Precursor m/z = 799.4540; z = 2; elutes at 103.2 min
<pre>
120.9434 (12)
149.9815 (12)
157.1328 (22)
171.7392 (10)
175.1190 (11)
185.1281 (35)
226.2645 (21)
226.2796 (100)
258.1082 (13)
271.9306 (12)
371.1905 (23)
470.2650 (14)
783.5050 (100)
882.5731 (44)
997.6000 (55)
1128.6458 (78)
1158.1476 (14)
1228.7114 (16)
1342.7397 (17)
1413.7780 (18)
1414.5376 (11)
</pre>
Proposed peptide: LAADVMDVPTLIIAR
Conf.: 0.99
Next best: none
Modifications: none; Precursor mass error: +1.6 ppm; Share of listed intensity explained: 68%; Protein: isocitrate lyase (CHLRE_06g282800v5, A8J244); Stretches of unproven order: L1-A2, P9-A14
Peaks accounted for:
<pre>
120.9434 (12) unassigned
149.9815 (12) unassigned
157.1328 (22) a2+
171.7392 (10) unassigned
175.1190 (11) y1+
185.1281 (35) b2+
226.2645 (21) unassigned
226.2796 (100) unassigned
258.1082 (13) internal-AAD
271.9306 (12) unassigned
371.1905 (23) b4+
470.2650 (14) b5+
783.5050 (100) y7+
882.5731 (44) y8+
997.6000 (55) y9+
1128.6458 (78) y10+
1158.1476 (14) unassigned
1228.7114 (16) unassigned
1342.7397 (17) y12+
1413.7780 (18) y13+
1414.5376 (11) unassigned
</pre>

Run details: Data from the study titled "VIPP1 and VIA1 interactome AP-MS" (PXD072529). Species listed for the study: Synechocystis sp. PCC 6803 and Chlamydomonas reinhardtii. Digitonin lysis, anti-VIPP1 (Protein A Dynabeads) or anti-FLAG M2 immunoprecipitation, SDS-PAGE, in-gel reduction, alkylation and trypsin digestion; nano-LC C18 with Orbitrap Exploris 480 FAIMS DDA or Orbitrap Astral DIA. Sample conditions: extract: co-immunoprecipitation eluate, in-gel trypsin digest. Protease: trypsin. These are HCD spectra.